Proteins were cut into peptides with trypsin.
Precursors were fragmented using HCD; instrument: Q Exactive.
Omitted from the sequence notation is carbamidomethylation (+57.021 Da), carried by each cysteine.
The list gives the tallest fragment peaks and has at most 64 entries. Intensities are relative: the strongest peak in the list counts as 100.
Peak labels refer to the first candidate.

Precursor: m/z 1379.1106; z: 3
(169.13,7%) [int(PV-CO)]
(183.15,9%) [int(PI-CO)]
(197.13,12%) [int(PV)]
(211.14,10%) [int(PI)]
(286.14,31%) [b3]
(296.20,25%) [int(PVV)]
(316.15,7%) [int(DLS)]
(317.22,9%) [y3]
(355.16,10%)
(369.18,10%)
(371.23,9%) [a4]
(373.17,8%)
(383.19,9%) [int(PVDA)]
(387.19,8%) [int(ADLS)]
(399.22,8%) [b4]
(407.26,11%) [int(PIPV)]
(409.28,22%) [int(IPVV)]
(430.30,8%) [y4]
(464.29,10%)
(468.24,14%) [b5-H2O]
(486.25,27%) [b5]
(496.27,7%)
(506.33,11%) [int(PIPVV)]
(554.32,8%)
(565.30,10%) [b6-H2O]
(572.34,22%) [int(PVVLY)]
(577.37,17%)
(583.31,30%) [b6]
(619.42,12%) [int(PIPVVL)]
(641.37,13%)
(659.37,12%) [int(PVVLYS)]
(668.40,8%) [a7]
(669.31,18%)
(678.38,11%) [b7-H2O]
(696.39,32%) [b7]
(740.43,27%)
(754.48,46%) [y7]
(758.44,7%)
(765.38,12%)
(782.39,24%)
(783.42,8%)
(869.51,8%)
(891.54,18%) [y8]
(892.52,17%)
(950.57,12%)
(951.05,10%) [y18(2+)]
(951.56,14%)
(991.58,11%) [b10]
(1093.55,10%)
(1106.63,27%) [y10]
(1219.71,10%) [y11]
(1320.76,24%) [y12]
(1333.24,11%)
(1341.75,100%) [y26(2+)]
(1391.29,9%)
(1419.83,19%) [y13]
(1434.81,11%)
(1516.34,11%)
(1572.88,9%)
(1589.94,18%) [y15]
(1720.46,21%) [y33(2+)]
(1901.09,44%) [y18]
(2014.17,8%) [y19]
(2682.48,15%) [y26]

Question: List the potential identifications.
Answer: {"VADLSPIPVVLYSVPGNTGLELPVDAVVTLSQHPNIIGLK": "99%"}

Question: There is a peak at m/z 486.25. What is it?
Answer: mz=486.25; ion=b5; description=the first 5 residues (VADLS), charge 1+